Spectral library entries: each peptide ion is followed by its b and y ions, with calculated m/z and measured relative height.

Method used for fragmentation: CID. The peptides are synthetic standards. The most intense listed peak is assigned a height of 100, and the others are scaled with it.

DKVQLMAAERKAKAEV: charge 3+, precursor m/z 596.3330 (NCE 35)
- MZ=244.129, int=5, annotation=b2
- MZ=343.198, int=7, annotation=b3
- MZ=401.251, int=3, annotation=y7++
- MZ=446.261, int=2, annotation=y4
- MZ=465.772, int=2, annotation=y8++
- MZ=471.256, int=1, annotation=b4
- MZ=501.291, int=2, annotation=y9++
- MZ=517.298, int=3, annotation=y5
- MZ=536.809, int=8, annotation=y10++
- MZ=571.803, int=1, annotation=b10++
- MZ=584.340, int=10, annotation=b5
- MZ=602.329, int=6, annotation=y11++
- MZ=635.850, int=1, annotation=b11++
- MZ=645.393, int=1, annotation=y6
- MZ=658.871, int=24, annotation=y12++
- MZ=671.369, int=3, annotation=b12++
- MZ=715.381, int=11, annotation=b6
- MZ=722.901, int=41, annotation=y13++
- MZ=735.417, int=6, annotation=b13++
- MZ=770.935, int=2, annotation=b14++
- MZ=772.435, int=100, annotation=y14++
- MZ=786.418, int=1, annotation=b7
- MZ=801.494, int=2, annotation=y7
- MZ=835.456, int=3, annotation=b15++
- MZ=836.482, int=2, annotation=y15++
- MZ=986.498, int=1, annotation=b9
- MZ=1001.574, int=1, annotation=y9

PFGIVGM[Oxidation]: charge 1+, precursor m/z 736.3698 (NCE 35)
- MZ=223.075, int=3, annotation=y2
- MZ=245.128, int=10, annotation=b2
- MZ=302.150, int=27, annotation=b3
- MZ=322.143, int=16, annotation=y3
- MZ=415.234, int=67, annotation=b4
- MZ=435.227, int=4, annotation=y4
- MZ=492.249, int=14, annotation=y5
- MZ=514.302, int=100, annotation=b5
- MZ=571.324, int=47, annotation=b6
- MZ=639.317, int=6, annotation=y6

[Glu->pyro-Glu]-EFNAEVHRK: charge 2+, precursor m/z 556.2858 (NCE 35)
- MZ=259.108, int=12, annotation=b2
- MZ=270.174, int=2, annotation=y4++
- MZ=303.214, int=23, annotation=y2
- MZ=334.696, int=4, annotation=y5++
- MZ=370.214, int=7, annotation=y6++
- MZ=373.151, int=100, annotation=b3
- MZ=405.182, int=2, annotation=b7++
- MZ=427.236, int=17, annotation=y7++
- MZ=440.273, int=67, annotation=y3
- MZ=444.188, int=54, annotation=b4
- MZ=483.233, int=38, annotation=b8++
- MZ=539.341, int=95, annotation=y4
- MZ=573.230, int=24, annotation=b5
- MZ=668.384, int=55, annotation=y5
- MZ=672.299, int=7, annotation=b6
- MZ=739.421, int=8, annotation=y6
- MZ=809.358, int=24, annotation=b7
- MZ=853.464, int=2, annotation=y7
- MZ=965.459, int=24, annotation=b8

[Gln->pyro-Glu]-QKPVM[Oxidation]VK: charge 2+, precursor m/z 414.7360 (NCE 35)
- MZ=147.113, int=3, annotation=y1
- MZ=240.134, int=47, annotation=b2
- MZ=246.181, int=4, annotation=y2
- MZ=295.173, int=7, annotation=y5++
- MZ=337.187, int=3, annotation=b3
- MZ=393.217, int=12, annotation=y3
- MZ=436.255, int=7, annotation=b4
- MZ=492.285, int=6, annotation=y4
- MZ=583.291, int=5, annotation=b5
- MZ=589.338, int=100, annotation=y5
- MZ=682.359, int=11, annotation=b6

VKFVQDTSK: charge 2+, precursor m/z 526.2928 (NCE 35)
- MZ=228.171, int=13, annotation=b2
- MZ=335.193, int=10, annotation=y3
- MZ=375.239, int=7, annotation=b3
- MZ=450.219, int=4, annotation=y4
- MZ=474.307, int=5, annotation=b4
- MZ=476.759, int=22, annotation=y8++
- MZ=578.278, int=7, annotation=y5
- MZ=602.366, int=2, annotation=b5
- MZ=677.346, int=18, annotation=y6
- MZ=717.393, int=10, annotation=b6
- MZ=818.441, int=1, annotation=b7
- MZ=824.415, int=100, annotation=y7
- MZ=905.473, int=2, annotation=b8

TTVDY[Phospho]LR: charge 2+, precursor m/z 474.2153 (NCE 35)
- MZ=175.119, int=11, annotation=y1
- MZ=203.103, int=26, annotation=b2
- MZ=288.203, int=5, annotation=y2
- MZ=302.171, int=2, annotation=b3
- MZ=373.168, int=22, annotation=y5++
- MZ=417.198, int=5, annotation=b4
- MZ=423.691, int=5, annotation=y6++
- MZ=531.233, int=8, annotation=y3
- MZ=646.260, int=46, annotation=y4
- MZ=660.228, int=1, annotation=b5
- MZ=745.328, int=100, annotation=y5
- MZ=846.376, int=1, annotation=y6

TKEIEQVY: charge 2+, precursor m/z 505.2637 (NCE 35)
- MZ=182.081, int=41, annotation=y1
- MZ=230.150, int=6, annotation=b2
- MZ=281.150, int=10, annotation=y2
- MZ=359.193, int=1, annotation=b3
- MZ=365.193, int=2, annotation=b6++
- MZ=409.208, int=7, annotation=y3
- MZ=414.727, int=26, annotation=b7++
- MZ=454.740, int=1, annotation=y7++
- MZ=472.277, int=19, annotation=b4
- MZ=538.251, int=12, annotation=y4
- MZ=601.319, int=11, annotation=b5
- MZ=729.378, int=16, annotation=b6
- MZ=780.377, int=7, annotation=y6
- MZ=828.446, int=100, annotation=b7

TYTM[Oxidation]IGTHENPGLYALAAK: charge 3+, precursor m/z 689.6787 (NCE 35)
- MZ=237.158, int=8, annotation=y5++
- MZ=265.118, int=5, annotation=b2
- MZ=402.271, int=1, annotation=y4
- MZ=452.269, int=27, annotation=y9++
- MZ=473.308, int=4, annotation=y5
- MZ=509.290, int=2, annotation=y10++
- MZ=513.201, int=1, annotation=b4
- MZ=573.811, int=7, annotation=y11++
- MZ=582.753, int=9, annotation=b10++
- MZ=626.285, int=3, annotation=b5
- MZ=631.280, int=2, annotation=b11++
- MZ=636.372, int=15, annotation=y6
- MZ=642.341, int=4, annotation=y12++
- MZ=659.790, int=3, annotation=b12++
- MZ=692.865, int=1, annotation=y13++
- MZ=716.332, int=9, annotation=b13++
- MZ=721.375, int=15, annotation=y14++
- MZ=749.456, int=5, annotation=y7
- MZ=777.917, int=18, annotation=y15++
- MZ=797.864, int=1, annotation=b14++
- MZ=806.477, int=6, annotation=y8
- MZ=833.383, int=2, annotation=b15++
- MZ=851.435, int=16, annotation=y16++
- MZ=901.959, int=100, annotation=y17++
- MZ=903.530, int=50, annotation=y9
- MZ=925.443, int=2, annotation=b17++
- MZ=983.491, int=1, annotation=y18++
- MZ=1017.573, int=3, annotation=y10
- MZ=1146.615, int=2, annotation=y11
- MZ=1164.499, int=7, annotation=b10